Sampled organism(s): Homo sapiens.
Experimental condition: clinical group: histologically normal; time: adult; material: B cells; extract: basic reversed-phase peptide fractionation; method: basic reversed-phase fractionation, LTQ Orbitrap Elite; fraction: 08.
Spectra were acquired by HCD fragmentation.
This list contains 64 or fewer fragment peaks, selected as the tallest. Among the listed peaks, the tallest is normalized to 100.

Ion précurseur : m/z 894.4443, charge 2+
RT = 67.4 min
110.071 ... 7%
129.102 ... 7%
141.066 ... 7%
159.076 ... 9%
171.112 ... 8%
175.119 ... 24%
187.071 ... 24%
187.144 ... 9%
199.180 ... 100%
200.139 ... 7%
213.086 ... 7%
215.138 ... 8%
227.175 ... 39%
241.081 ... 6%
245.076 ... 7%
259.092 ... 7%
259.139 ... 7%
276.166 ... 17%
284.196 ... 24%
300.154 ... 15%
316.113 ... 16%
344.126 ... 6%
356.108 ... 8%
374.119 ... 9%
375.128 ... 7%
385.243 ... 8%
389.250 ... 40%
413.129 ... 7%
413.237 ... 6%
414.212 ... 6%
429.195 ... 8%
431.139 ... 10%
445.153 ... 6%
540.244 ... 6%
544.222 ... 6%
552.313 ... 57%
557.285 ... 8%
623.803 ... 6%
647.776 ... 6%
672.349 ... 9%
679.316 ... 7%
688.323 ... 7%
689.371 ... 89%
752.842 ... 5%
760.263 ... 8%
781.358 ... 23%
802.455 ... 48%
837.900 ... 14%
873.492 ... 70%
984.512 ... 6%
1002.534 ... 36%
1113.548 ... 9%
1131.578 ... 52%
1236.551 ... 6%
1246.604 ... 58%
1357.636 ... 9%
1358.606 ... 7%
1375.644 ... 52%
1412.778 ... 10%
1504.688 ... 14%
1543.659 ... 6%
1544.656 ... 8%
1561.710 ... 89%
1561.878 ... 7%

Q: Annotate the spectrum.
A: 175.12 y1, 276.17 y2, 389.25 y3, 552.31 y4, 689.37 y5, 802.46 y6, 873.49 y7, 1002.53 y8, 1131.58 y9, 1246.60 y10, 623.80 y10++, 1375.64 y11, 688.32 y11++, 1504.69 y12, 752.84 y12++, 1561.71 y13, 781.36 y13++, 837.90 y14++, 227.18 b2, 284.20 b3, 413.24 b4, 259.14 y2-NH3, 672.35 y5-NH3, 557.29 y9-H2O++, 1357.64 y11-H2O, 679.32 y11-H2O++, 199.18 a2, 385.24 a4, 159.08 internal GE-CO, 171.11 internal LG, 187.07 internal GE, 187.14 internal LT-CO, 215.14 internal LT, 241.08 internal EE-H2O, 245.08 internal ED, 259.09 internal EE, 300.15 internal LGE, 316.11 internal GEE, 356.11 internal EED-H2O, 374.12 internal EED, 414.21 internal LHY, 429.20 internal LGEE, 431.14 internal GEED, 445.15 internal DEEA, 110.07 Imm-H

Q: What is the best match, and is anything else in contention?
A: LLGEEDEEALHYLTR - confident

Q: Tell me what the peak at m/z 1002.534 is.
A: Assignment for m/z 1002.534: y8, i.e. the last 8 residues (EALHYLTR), charge 1+.

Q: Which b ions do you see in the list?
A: b2, b3 and b4.

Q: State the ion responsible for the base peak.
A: m/z 199.180 = a2; the first 2 residues (LL), charge 1+, minus CO.